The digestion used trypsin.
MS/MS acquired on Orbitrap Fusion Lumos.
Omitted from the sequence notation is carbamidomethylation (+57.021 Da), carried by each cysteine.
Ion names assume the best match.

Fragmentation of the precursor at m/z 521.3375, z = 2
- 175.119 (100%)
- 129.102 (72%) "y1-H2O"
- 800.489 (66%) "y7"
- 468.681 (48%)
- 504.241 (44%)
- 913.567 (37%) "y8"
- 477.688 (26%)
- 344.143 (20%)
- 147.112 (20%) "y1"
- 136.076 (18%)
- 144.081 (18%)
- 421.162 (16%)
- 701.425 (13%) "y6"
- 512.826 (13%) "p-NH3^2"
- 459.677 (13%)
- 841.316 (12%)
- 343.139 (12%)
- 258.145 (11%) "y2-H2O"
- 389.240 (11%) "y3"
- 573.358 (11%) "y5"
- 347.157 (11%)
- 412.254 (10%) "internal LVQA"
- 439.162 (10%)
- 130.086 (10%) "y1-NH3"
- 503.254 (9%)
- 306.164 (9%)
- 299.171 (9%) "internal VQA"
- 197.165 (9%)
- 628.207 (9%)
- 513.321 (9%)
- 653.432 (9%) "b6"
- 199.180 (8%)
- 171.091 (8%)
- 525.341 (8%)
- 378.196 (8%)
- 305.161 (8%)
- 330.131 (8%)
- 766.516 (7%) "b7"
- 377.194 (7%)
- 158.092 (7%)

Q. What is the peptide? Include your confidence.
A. {"KLVQALLEK": 0.99}

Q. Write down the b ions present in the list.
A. b6 and b7.

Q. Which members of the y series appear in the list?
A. y1, y3, y5, y6, y7 and y8.